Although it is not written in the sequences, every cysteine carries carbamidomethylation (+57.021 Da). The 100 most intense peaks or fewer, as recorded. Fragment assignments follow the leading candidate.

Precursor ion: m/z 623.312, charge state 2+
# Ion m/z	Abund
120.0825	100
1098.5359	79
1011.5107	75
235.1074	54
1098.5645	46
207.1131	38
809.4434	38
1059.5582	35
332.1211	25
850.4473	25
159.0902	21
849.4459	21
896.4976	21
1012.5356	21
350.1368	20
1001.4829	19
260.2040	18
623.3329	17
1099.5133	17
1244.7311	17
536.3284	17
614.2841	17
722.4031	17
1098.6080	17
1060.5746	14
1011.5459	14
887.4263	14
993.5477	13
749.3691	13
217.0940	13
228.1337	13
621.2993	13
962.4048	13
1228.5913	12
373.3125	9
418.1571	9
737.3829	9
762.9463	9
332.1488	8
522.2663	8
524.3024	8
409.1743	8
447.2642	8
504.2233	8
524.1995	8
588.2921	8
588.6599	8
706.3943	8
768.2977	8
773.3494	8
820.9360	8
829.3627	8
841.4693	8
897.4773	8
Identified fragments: 809.4434 [y6] | 896.4976 [y7] | 1011.5107 [y8] | 1098.5359 [y9] | 235.1074 [b2] | 350.1368 [b3] | 524.1995 [b5] | 1099.5133 [b9] | 217.0940 [b2-H2O] | 332.1211 [b3-H2O] | 207.1131 [a2] | 120.0825 [Imm-F] | 159.0902 [Imm-W]
Best candidate: FSDSSWYLIK
Confidence: near certain
Modifications: none | Theoretical neutral mass: 1244.6077 Da | Explained intensity: 47% | Protein: Phospholipase (T265_05014, A0A074ZXN8) | Position in protein: 91-100 | Stretches of unproven order: W6-I9

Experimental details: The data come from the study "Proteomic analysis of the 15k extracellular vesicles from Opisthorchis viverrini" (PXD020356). This one is from Opisthorchis viverrini. Sample conditions: material: extracellular vesicles pelleting at 15,000 g (microvesicles); extract: EV cargo (luminal) proteins. Proteolysis: trypsin. Data were collected on TripleTOF 6600.